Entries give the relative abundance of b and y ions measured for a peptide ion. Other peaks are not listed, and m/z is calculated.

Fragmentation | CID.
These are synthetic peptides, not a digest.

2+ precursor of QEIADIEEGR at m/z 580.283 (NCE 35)
175.119 1 y1
232.140 11 y2
258.108 9 b2
302.158 1 y5^2
361.183 23 y3
371.193 10 b3
395.190 1 y7^2
442.230 3 b4
451.733 15 y8^2
490.226 100 y4
516.254 1 y9^2
557.257 5 b5
603.310 48 y5
670.341 4 b6
718.337 59 y6
789.374 51 y7
799.383 2 b7
902.458 26 y8
928.426 2 b8
985.447 1 b9
1031.500 1 y9

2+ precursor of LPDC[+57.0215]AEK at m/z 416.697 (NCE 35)
147.113 2 y1
211.144 4 b2
254.115 1 y4^2
276.155 1 y2
311.629 1 y5^2
326.171 2 b3
347.193 1 y3
360.155 100 y6^2
486.202 4 b4
507.223 4 y4
557.239 1 b5
622.250 23 y5
686.281 5 b6
719.303 44 y6

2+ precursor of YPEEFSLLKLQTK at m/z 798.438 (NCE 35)
248.160 7 y2
261.123 6 b2
376.219 7 y3
390.166 9 b3
422.287 2 y7^2
465.803 2 y8^2
489.303 31 y4
519.209 13 b4
539.337 4 y9^2
554.290 1 b9^2
603.858 8 y10^2
610.832 2 b10^2
617.398 34 y5
666.277 11 b5
668.380 27 y11^2
674.861 3 b11^2
716.906 100 y12^2
725.385 7 b12^2
730.482 31 y6
753.309 10 b6
843.566 16 y7
866.393 9 b7
930.598 41 y8
979.477 16 b8
1077.667 43 y9
1107.572 14 b9
1206.709 22 y10
1220.656 17 b10
1335.752 16 y11
1348.715 18 b11
1432.805 2 y12
1449.762 6 b12

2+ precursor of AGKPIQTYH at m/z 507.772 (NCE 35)
156.077 6 y1
257.161 6 b3
274.627 1 y4^2
298.182 1 b6^2
319.140 3 y2
348.706 1 b7^2
354.214 1 b4
379.695 2 y6^2
420.188 4 y3
430.237 1 b8^2
443.743 15 y7^2
467.298 4 b5
472.253 5 y8^2
548.246 2 y4
595.356 4 b6
661.330 2 y5
696.404 3 b7
758.383 100 y6
859.467 21 b8
886.478 1 y7
943.500 1 y8

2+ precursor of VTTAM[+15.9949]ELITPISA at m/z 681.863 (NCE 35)
201.123 1 b2
290.171 1 y3
302.171 1 b3
373.208 1 b4
387.224 20 y4
488.271 86 y5
520.244 1 b5
601.356 5 y6
649.286 6 b6
714.440 4 y7
762.370 5 b7
843.482 2 y8
875.454 100 b8
976.502 26 b9
990.518 1 y9
1061.555 1 y10
1073.555 1 b10
1162.602 1 y11
1186.639 11 b11
1263.650 1 y12
1273.671 1 b12

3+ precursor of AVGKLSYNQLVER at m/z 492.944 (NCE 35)
171.113 7 b2
175.119 1 y1
178.618 1 b4^2
202.119 1 y3^2
228.134 1 b3
235.160 1 b5^2
258.661 1 y4^2
278.676 1 b6^2
304.162 6 y2
322.690 1 y5^2
356.229 2 b4
379.711 3 y6^2
403.230 31 y3
417.229 4 b8^2
461.243 2 y7^2
469.313 2 b5
481.259 16 b9^2
504.759 1 y8^2
516.314 19 y4
537.801 21 b10^2
556.345 2 b6
561.301 1 y9^2
587.335 3 b11^2
625.349 1 y10^2
644.373 5 y5
651.856 2 b12^2
653.859 100 y11^2
703.394 2 y12^2
719.409 3 b7
758.416 1 y6
833.452 2 b8
921.479 1 y7
961.510 2 b9
1008.511 1 y8
1074.594 1 b10
1121.595 1 y9

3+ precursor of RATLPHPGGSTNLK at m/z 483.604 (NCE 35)
147.113 2 y1
165.100 1 b3^2
221.642 1 b4^2
228.146 1 b2
238.147 1 y4^2
260.197 1 y2
270.169 3 b5^2
310.174 1 y6^2
329.193 1 b3
338.685 34 y7^2
338.698 34 b6^2
374.240 4 y3
387.211 100 y8^2
387.224 100 b7^2
415.735 5 b8^2
442.277 20 b4
444.246 2 b9^2
475.287 10 y4
487.762 1 b10^2
504.267 1 y10^2
538.286 1 b11^2
539.330 11 b5
562.320 1 y5
595.307 19 b12^2
611.333 1 y12^2
619.341 7 y6
646.852 2 y13^2
651.849 11 b13^2
676.362 78 y7
676.389 78 b6
773.415 44 y8
773.442 44 b7
830.463 1 b8
887.485 1 b9
910.474 1 y9
974.517 1 b10
1007.527 1 y10
1189.607 1 b12

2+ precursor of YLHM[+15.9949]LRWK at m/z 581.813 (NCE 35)
277.155 4 b2
281.128 1 b4^2
333.192 29 y2
337.670 1 b5^2
375.210 2 y5^2
414.214 22 b3
443.739 100 y6^2
489.293 9 y3
500.281 17 y7^2
508.760 11 b7^2
561.249 13 b4
602.377 19 y4
674.333 7 b5
749.413 27 y5
830.434 12 b6
886.472 19 y6
999.556 2 y7
1016.513 5 b7

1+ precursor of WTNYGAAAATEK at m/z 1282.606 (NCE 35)
377.203 3 y3
402.177 3 b3
448.240 18 y4
519.277 67 y5
565.241 8 b4
590.314 62 y6
622.262 2 b5
661.352 24 y7
693.299 9 b6
718.373 82 y8
764.336 17 b7
835.373 31 b8
881.436 83 y9
906.410 46 b9
995.479 100 y10
1007.458 25 b10
1096.527 17 y11
1136.501 49 b11